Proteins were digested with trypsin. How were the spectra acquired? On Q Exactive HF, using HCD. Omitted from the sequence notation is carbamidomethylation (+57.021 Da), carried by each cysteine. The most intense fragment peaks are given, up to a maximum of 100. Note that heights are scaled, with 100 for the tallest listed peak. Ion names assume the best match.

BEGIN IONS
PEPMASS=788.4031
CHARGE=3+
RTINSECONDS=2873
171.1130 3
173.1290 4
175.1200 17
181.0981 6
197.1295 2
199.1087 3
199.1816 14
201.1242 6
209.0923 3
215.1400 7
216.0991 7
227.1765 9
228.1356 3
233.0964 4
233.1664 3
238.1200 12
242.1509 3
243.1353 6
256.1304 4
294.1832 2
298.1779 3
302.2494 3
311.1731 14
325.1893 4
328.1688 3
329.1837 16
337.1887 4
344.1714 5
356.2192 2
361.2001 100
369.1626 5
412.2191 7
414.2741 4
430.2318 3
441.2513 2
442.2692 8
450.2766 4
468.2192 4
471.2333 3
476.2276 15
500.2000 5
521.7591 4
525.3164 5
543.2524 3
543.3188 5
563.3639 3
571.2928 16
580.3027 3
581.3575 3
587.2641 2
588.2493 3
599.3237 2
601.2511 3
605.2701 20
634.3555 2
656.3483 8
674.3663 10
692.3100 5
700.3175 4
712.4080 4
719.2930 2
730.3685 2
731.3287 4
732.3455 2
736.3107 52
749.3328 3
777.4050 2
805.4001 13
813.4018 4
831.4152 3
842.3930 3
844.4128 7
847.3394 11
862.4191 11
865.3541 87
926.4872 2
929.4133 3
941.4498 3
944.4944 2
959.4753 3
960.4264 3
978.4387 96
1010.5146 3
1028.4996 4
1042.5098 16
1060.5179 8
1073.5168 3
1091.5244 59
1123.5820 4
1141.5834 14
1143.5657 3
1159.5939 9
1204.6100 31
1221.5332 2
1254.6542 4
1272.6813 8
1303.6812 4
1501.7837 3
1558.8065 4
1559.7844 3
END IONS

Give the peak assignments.
175.1200	y1
361.2001	y2
476.2276	y3
605.2701	y4
736.3107	y5
865.3541	y6
978.4387	y7
1091.5244	y8
1204.6100	y9
1303.6812	y10
1501.7837	y12
1558.8065	y13
201.1242	b2
329.1837	b3
442.2692	b4
543.3188	b5
674.3663	b6
805.4001	b7
862.4191	b8
959.4753	b9
1060.5179	b10
1159.5939	b11
1272.6813	b12
344.1714	y2-NH3
587.2641	y4-H2O
588.2493	y4-NH3
719.2930	y5-NH3
847.3394	y6-H2O
960.4264	y7-H2O
1073.5168	y8-H2O
311.1731	b3-H2O
656.3483	b6-H2O
844.4128	b8-H2O
1042.5098	b10-H2O
1141.5834	b11-H2O
1254.6542	b12-H2O
173.1290	a2
414.2741	a4
777.4050	a7
171.1130	int PT-CO
181.0981	int PT-H2O
197.1295	int LT-H2O
199.1087	int PT
199.1816	int LL-CO
215.1400	int LT
216.0991	int SQ
227.1765	int LL
233.0964	int TM
238.1200	int GPT-H2O
242.1509	int QL
243.1353	int IE
256.1304	int GPT
298.1779	int PTV
356.2192	int LIE
430.2318	int SQLT

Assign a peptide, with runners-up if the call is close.
1) ISQLTMMGPTVLLIEMEDWR, 99%

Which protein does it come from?
Fibrinogen beta chain (FGB, F6PH38), residues 333 to 352.

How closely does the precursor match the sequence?
The expected m/z is 788.3984, making the error +5.9 ppm.

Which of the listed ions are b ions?
b2, b3, b4, b5, b6, b7, b8, b9, b10, b11 and b12.

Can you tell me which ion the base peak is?
At m/z 361.2001: y2, corresponding to the last 2 residues (WR), charge 1+.